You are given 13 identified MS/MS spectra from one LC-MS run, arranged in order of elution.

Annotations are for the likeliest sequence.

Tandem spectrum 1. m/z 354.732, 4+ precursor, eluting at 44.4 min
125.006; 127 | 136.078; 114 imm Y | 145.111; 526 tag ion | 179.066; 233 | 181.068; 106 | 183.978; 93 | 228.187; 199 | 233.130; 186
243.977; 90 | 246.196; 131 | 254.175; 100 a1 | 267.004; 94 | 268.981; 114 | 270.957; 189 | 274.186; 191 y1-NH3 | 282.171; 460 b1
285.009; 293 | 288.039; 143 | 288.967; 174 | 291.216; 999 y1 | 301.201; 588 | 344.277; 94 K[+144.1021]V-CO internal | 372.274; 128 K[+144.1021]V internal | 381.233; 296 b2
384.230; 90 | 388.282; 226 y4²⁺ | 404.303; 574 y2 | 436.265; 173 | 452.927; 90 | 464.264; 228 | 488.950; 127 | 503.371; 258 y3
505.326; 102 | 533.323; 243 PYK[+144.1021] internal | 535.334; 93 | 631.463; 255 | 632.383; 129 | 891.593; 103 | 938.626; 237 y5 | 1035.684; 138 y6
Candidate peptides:
1) [+144.1021]-HVPYK[+144.1021]VIK[+144.1021]	99%

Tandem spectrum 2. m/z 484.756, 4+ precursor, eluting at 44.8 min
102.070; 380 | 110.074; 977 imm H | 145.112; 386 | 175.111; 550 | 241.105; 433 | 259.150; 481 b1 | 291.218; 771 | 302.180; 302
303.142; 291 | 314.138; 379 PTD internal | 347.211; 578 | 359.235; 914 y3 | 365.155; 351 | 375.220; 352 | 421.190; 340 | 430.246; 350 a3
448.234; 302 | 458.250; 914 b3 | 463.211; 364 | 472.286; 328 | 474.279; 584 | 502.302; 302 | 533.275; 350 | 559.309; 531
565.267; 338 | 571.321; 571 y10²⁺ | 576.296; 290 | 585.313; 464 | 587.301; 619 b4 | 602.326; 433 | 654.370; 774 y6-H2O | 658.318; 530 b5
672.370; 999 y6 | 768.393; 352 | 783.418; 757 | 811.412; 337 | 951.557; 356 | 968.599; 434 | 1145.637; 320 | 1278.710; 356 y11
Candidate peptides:
1) [+144.1021]-NAQEAHEAIRPTDIAR	90%

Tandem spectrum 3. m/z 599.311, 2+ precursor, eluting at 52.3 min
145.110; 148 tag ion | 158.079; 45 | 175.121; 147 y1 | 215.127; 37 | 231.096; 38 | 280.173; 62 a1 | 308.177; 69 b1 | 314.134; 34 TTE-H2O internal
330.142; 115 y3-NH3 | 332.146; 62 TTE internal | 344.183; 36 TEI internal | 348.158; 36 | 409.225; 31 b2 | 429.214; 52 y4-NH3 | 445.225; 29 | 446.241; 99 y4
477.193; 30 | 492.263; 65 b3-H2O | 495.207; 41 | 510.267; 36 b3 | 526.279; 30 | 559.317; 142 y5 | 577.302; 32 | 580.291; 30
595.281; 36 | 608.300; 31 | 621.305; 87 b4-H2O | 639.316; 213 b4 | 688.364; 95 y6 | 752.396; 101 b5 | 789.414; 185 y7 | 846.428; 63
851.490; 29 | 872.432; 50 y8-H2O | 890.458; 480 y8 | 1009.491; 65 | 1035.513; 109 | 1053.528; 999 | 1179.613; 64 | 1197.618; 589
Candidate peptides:
1) [+144.1021]-YTTEIVGDR	99%

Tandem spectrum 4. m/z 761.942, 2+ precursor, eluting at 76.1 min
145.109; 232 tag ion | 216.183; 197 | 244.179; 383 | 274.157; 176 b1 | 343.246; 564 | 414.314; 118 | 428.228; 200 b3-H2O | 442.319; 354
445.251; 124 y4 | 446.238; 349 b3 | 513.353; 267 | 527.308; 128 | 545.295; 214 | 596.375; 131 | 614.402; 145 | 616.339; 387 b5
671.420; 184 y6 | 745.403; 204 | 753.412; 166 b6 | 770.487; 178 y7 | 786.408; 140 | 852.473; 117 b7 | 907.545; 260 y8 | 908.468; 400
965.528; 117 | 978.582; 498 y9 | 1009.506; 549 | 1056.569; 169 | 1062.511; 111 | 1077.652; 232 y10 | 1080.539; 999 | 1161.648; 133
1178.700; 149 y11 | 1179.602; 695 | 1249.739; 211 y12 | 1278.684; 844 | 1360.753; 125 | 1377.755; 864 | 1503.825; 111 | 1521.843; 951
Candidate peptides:
1) [+144.1021]-EATVAHVLIGVNR	99%

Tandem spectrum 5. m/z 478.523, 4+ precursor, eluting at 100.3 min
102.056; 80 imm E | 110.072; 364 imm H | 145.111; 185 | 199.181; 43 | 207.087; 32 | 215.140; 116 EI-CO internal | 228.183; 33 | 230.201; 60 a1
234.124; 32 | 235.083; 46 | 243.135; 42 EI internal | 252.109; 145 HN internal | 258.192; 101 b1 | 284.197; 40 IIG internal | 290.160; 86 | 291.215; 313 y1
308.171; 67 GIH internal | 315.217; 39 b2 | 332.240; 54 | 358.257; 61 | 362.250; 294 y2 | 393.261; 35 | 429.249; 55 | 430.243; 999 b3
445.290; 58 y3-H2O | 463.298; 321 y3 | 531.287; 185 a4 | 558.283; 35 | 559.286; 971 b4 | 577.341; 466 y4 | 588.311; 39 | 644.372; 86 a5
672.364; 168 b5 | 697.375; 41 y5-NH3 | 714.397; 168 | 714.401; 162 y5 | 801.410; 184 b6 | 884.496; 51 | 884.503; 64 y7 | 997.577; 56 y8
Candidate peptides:
1) [+144.1021]-IGDEIEIIGIHNTAK[+144.1021]	99%

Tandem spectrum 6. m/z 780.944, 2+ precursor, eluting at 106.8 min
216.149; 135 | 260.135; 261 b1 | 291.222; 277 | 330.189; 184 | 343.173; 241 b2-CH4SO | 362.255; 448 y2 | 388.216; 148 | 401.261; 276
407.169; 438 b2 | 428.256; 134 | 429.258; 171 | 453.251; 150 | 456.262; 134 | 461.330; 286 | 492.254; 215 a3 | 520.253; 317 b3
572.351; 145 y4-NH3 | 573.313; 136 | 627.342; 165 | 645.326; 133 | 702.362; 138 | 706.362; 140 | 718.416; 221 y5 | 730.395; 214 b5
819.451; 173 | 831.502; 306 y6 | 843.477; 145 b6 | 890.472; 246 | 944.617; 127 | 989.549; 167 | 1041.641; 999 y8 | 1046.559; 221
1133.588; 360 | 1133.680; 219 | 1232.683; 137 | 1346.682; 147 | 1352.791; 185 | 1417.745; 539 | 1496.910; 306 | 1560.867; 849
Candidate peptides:
1) [+144.1021]-DM[+15.9949]LPILEQVAK[+144.1021]	99%

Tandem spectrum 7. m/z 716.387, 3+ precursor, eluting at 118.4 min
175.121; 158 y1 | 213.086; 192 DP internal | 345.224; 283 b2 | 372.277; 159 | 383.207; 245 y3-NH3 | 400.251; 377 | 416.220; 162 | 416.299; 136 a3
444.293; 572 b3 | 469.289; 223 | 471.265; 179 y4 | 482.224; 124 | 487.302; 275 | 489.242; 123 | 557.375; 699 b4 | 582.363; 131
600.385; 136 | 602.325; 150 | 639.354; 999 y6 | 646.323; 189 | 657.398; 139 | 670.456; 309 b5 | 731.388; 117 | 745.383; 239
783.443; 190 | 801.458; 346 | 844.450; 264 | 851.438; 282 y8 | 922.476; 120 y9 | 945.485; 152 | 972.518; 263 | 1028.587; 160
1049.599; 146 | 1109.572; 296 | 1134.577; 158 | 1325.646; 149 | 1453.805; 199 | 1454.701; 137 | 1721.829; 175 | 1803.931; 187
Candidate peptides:
1) [+144.1021]-SLVLIVEDPDAPDPAAPQR	99%

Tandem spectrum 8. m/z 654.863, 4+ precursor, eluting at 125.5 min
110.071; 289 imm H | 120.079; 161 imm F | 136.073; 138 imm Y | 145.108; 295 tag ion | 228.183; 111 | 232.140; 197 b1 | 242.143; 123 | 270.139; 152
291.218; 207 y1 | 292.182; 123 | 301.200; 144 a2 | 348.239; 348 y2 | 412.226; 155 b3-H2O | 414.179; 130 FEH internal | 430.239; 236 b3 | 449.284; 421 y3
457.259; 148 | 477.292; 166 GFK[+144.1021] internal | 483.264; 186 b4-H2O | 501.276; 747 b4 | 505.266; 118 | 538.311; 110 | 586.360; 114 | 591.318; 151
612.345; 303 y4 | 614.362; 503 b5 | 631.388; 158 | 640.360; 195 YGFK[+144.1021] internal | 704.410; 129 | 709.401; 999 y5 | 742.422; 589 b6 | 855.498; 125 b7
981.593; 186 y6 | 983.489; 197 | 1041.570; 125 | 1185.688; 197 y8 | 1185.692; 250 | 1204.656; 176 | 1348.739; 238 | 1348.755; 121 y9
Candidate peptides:
1) [+144.1021]-SPTALQIFEHYGFK[+144.1021]PYTGK[+144.1021]	99%

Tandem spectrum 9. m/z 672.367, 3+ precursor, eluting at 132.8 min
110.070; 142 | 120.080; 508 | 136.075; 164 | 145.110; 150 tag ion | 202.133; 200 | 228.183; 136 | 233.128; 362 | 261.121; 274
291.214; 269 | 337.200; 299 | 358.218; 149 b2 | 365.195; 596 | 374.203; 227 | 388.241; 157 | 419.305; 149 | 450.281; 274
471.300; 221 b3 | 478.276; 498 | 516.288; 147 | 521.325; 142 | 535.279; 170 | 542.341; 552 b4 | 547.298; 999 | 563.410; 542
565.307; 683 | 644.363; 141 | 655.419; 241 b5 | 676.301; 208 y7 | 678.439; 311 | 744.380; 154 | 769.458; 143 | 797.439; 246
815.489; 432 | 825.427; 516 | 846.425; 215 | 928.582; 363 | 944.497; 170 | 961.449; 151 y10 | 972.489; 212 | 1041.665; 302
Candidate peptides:
1) [+144.1021]-NVLAIAAGISDGLGNGDSAR	90%

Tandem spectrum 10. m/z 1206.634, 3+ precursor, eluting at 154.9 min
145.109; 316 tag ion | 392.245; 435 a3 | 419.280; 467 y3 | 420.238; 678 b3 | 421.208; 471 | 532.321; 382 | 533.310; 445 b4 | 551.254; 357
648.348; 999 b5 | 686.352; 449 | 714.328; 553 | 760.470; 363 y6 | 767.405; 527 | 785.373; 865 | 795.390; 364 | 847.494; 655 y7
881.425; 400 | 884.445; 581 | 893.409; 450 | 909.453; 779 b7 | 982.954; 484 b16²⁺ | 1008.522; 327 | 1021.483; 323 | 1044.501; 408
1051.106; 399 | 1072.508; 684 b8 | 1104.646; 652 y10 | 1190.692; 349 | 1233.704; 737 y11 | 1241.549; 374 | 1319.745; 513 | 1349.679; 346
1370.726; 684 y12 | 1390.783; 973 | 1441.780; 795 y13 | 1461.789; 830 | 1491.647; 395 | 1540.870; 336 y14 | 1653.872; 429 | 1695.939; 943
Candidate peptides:
1) [+144.1021]-FGALDFNYPAHDIETEIVAHETGVSVEIAGK[+144.1021]	90%

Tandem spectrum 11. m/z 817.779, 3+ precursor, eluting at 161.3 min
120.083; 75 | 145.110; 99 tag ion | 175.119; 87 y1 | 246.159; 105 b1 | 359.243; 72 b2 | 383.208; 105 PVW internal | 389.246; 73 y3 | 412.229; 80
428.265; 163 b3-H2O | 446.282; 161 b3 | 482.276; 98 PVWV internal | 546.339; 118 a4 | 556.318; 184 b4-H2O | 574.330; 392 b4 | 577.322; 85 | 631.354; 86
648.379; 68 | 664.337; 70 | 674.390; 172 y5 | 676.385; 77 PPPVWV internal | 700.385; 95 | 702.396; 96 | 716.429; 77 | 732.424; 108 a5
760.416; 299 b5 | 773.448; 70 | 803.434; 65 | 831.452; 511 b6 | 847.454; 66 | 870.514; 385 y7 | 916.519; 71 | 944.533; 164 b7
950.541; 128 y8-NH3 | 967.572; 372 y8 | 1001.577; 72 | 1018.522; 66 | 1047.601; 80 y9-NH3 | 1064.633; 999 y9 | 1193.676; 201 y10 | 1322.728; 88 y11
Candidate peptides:
1) [+144.1021]-TLSQWALGQEEPPPVWVLTR	99%

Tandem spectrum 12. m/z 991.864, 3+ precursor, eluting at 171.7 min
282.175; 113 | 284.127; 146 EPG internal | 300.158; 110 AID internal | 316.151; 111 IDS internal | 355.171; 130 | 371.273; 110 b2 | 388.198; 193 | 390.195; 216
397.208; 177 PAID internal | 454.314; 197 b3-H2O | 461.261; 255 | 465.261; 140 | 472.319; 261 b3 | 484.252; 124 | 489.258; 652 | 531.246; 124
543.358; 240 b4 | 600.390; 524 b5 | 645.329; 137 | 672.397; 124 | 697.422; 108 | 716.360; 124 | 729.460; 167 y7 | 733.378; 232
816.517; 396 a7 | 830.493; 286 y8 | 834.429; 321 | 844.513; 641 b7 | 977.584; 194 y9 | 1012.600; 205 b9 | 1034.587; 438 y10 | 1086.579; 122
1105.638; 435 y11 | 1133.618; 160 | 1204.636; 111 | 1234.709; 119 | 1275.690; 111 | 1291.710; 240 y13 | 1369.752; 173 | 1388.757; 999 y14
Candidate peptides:
1) [+144.1021]-LLTAGPFPAIDSEEPGEAGFTGSLIIAR	90%

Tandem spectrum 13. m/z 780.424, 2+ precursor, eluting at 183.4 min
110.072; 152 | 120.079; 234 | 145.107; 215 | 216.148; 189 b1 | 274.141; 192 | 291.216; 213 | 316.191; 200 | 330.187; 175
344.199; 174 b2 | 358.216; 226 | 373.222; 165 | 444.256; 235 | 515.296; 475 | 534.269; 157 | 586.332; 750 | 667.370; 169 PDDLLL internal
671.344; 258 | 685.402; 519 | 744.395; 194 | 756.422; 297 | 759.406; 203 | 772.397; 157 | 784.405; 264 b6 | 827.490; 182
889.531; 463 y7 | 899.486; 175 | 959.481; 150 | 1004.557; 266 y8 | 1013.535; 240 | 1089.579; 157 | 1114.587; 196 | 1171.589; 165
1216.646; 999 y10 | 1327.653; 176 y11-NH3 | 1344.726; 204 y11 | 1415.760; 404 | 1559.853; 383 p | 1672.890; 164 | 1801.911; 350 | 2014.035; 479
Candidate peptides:
1) [+144.1021]-AQPDDLLLLLC[+45.9877]R	90%

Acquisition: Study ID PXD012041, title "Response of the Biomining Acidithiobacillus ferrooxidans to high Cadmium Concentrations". The sample under study is from Acidithiobacillus ferrooxidans ATCC 53993. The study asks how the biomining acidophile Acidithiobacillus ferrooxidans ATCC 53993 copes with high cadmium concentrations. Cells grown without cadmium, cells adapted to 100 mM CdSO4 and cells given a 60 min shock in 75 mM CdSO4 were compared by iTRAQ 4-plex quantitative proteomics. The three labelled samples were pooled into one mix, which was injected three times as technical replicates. For digestion, trypsin was used. These spectra were measured on TripleTOF 5600.